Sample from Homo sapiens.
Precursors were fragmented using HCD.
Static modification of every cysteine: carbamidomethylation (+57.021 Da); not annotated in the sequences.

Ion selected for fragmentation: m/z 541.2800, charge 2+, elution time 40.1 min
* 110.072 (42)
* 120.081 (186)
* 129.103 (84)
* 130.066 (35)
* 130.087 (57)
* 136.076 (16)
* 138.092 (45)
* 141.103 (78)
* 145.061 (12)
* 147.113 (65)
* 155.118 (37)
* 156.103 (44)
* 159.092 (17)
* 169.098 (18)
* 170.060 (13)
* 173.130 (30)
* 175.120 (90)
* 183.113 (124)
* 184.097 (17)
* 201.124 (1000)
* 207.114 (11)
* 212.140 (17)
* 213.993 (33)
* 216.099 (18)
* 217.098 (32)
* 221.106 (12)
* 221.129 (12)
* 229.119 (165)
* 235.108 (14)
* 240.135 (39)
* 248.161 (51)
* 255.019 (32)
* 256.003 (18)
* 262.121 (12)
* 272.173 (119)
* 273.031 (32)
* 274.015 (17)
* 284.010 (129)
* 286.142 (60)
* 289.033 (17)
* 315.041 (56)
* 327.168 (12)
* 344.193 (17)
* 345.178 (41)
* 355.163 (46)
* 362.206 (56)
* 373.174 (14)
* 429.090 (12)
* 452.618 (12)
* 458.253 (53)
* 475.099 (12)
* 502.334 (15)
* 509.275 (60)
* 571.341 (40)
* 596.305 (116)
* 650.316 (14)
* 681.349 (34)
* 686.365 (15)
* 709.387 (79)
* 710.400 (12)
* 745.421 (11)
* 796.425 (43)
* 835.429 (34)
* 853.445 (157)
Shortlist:
* DLGSLSFNTK (firm)
Modifications: none
Elemental formula: C47H76N12O17
Calculated mass: 1080.5451 Da
Precursor error: +0.3 ppm
Intensity explained: 64%
Protein: Dynein axonemal assembly factor 8 (DNAAF8, Q8IYS4)
Species: Homo sapiens
Explained peaks: 120.081 is immonium F, 129.103 is y1-H2O, 130.087 is y1-NH3, 145.061 is internal GS, 147.113 is y1, 201.124 is a2, 207.114 is internal SF-CO, 216.099 is internal NT, 217.098 is internal SF-H2O, 229.119 is b2, 235.108 is internal SF, 248.161 is y2, 262.121 is internal FN, 286.142 is b3, 344.193 is y3-H2O, 345.178 is y3-NH3, 355.163 is b4-H2O, 362.206 is y3, 373.174 is b4, 509.275 is y4, 596.305 is y5, 709.387 is y6, 796.425 is y7, 835.429 is y8-H2O, 853.445 is y8